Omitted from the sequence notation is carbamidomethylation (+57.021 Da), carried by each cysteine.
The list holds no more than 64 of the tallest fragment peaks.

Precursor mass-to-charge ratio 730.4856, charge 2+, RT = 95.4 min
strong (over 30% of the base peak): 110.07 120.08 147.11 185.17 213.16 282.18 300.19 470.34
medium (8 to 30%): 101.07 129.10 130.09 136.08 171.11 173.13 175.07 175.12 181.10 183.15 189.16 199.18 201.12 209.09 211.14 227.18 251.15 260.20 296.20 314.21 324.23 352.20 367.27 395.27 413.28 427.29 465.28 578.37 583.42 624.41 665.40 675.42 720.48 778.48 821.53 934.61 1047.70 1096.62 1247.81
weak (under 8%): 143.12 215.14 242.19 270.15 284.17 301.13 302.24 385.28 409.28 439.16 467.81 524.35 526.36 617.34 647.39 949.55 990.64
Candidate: VISLLLTHLPLLK
Chance of being right: 99%
Modifications: none | Molecular formula: C71H126N16O16 | Theoretical neutral mass: 1458.9538 Da | Bond coverage: 10 of 12 | Measured neutral mass: 1458.957 Da | Residues the ladder does not order: V1-I2, P10-L11
Fragment assignments: Imm-H (110.07); y(1)-H2O (129.10); y(1)-NH3 (130.09); y(1) (147.11); int IS-CO (173.13); int LP-CO (183.15); a(2) (185.17); int LL-CO (199.18); int IS (201.12); int LP (211.14); b(2) (213.16); int LT (215.14); int LL (227.18); y(2)-H2O (242.19); int HL (251.15); y(2) (260.20); b(3)-H2O (282.18); int ISL-H2O (296.20); b(3) (300.19); int ISL (314.21); int LPL (324.23); int LTH (352.20); a(4) (385.28); b(4)-H2O (395.27); b(4) (413.28); int ISLL (427.29); int LLTH (465.28); y(8)²⁺ (467.81); y(4) (470.34); y(9)²⁺ (524.35); b(5) (526.36); y(5) (583.42); y(11)²⁺ (624.41); y(6) (720.48); y(7) (821.53); y(8) (934.61); b(9) (990.64); y(9) (1047.70); y(11) (1247.81)

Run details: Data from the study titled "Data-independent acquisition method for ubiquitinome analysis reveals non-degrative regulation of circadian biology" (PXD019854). The material is from Homo sapiens. Sample details: strain: U2OS; material: cells; treatment: MG132 (proteasome inhibitor); dose: 10 µM; time: 4 h; medium: DMEM with 10% fetal bovine serum; extract: diGly (K-ε-GG) antibody enrichment; fraction: pool P1. Digestion enzyme: trypsin. Instrument used: Q Exactive. Fragmentation used: HCD.